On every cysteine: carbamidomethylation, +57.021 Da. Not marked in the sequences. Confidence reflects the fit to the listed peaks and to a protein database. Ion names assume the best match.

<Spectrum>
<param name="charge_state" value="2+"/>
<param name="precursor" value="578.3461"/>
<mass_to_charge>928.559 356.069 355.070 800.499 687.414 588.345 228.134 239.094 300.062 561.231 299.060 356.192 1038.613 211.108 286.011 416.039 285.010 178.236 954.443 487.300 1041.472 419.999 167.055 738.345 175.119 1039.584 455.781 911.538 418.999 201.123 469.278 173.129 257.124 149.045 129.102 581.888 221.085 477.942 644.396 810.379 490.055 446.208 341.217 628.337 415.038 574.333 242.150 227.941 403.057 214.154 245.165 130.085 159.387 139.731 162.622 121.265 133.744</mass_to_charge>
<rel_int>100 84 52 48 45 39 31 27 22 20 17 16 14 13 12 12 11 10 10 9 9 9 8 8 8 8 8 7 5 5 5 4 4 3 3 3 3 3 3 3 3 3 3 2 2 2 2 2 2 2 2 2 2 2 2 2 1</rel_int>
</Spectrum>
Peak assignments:
173.129,internal VT-28
175.119,y1
201.123,internal VT
211.108,b2-17
214.154,internal QL-28
228.134,b2
242.150,internal QL
257.124,internal QQ
341.217,internal QLV
356.192,b3
455.781,y8-18^2
469.278,b4
487.300,y4
588.345,y5
687.414,y6
800.499,y7
911.538,y8-17
928.559,y8
1038.613,y9-18
1039.584,y9-17
First choice: VQQLVTALQR
Probability correct: 0.99
Other candidates: none in contention
Modified residues: none
Molecular formula: C50H90N16O15
Calculated mass: 1154.6772 Da
Mass error: +0.4 ppm
Cleavages seen: 6 of 9
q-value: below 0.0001

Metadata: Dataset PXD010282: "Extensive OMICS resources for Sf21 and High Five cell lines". Species in the dataset: Spodoptera frugiperda and Trichoplusia ni. Cleavage enzyme: trypsin. Charge deconvolution was applied to those fragments whose charge was readable.